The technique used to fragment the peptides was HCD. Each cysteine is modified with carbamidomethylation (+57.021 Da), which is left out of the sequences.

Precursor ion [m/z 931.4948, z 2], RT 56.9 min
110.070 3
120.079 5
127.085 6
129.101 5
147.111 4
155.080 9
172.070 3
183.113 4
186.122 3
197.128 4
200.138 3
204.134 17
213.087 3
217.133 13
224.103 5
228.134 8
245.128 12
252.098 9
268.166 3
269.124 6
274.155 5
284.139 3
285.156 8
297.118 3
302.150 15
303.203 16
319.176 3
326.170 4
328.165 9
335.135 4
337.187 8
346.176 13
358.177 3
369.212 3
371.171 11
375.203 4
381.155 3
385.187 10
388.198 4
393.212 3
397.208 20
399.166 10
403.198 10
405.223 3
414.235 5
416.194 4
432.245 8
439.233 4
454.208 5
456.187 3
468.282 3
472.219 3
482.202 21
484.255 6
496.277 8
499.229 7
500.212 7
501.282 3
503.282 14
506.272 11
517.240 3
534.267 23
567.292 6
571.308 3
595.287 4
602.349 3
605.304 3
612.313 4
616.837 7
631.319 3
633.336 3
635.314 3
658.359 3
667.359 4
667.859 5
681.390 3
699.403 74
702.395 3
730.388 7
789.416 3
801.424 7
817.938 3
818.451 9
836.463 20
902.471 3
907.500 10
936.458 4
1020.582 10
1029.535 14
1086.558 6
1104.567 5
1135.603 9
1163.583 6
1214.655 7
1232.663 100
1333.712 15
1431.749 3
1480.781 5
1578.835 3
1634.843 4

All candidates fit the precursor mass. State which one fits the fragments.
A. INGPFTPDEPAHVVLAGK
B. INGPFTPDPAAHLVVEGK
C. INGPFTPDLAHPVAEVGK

Best fit: C
Counting the matched b and y ions gives 14 for A, 15 for B and 22 for C.

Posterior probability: 99%
Matched peaks: 110.070: H immonium; 120.079: F immonium; 127.085: internal GP-CO; 129.101: y1-H2O; 147.111: y1; 155.080: internal GP; 172.070: internal NG; 186.122: y2-H2O; 197.128: internal PV; 200.138: a2; 204.134: y2; 213.087: internal PD; 217.133: internal PF-CO; 228.134: b2; 245.128: internal PF; 268.166: internal PVA; 269.124: internal NGP; 285.156: b3; 302.150: internal GPF; 303.203: y3; 326.170: internal PDL; 328.165: internal PFT-H2O; 346.176: internal PFT; 397.208: internal PDLA; 403.198: internal GPFT; 405.223: internal AHPV; 414.235: y4-H2O; 416.194: internal NGPF; 432.245: y4; 496.277: internal PVAEV; 503.282: y5; 534.267: internal PDLAH; 602.349: y6; 612.313: b6-H2O; 616.837: y12(2+); 631.319: internal PDLAHP; 658.359: y13-H2O(2+); 667.359: y13(2+); 667.859: y13(2+) iso1; 681.390: y7-H2O; 699.403: y7; 789.416: y15(2+); 817.938: y16(2+); 818.451: y8-H2O; 836.463: y8; 907.500: y9; 1020.582: y10; 1135.603: y11; 1163.583: b11; 1214.655: y12-H2O; 1232.663: y12; 1333.712: y13; 1480.781: y14; 1634.843: y16